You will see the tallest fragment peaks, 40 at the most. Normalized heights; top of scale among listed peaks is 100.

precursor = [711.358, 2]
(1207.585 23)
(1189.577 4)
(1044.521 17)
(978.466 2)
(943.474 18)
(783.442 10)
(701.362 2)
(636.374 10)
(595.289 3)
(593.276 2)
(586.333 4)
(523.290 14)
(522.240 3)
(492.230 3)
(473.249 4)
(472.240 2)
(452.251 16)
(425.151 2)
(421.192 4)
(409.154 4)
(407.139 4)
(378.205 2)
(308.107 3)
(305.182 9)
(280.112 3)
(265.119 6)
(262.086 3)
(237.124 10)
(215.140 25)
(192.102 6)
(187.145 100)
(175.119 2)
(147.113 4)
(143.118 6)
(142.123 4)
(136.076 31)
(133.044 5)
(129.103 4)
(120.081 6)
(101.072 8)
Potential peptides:
  TIYTC(+57.02)FLAFGTK (secure)
Mods: carbamidomethylation on C5
Chemical formula: C67H100N14O18S
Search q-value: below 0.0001
Observed mass: 1420.701 Da
Matched peaks: 120.081 Imm-F; 129.103 y1-H2O; 133.044 Imm-C(cam); 136.076 Imm-Y; 147.113 y1; 187.145 a2; 215.140 b2; 237.124 int(YT-CO); 262.086 int(TC(+57.02)); 265.119 int(YT); 280.112 int(C(+57.02)F-CO); 305.182 y3; 308.107 int(C(+57.02)F); 378.205 b3; 407.139 int(YTC(+57.02)-H2O); 409.154 int(TC(+57.02)F); 421.192 int(C(+57.02)FL); 425.151 int(YTC(+57.02)); 452.251 y4; 472.240 y8++; 492.230 int(C(+57.02)FLA); 522.240 int(TC(+57.02)FL); 523.290 y5; 595.289 y10-H2O++; 636.374 y6; 783.442 y7; 943.474 y8; 1044.521 y9; 1189.577 y10-H2O; 1207.585 y10

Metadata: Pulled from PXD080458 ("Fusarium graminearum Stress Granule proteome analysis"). The material is from Fusarium graminearum. Sample conditions: extract: stress granule-enriched fraction. Protein cleavage by trypsin. Mass spectrometer: Q Exactive.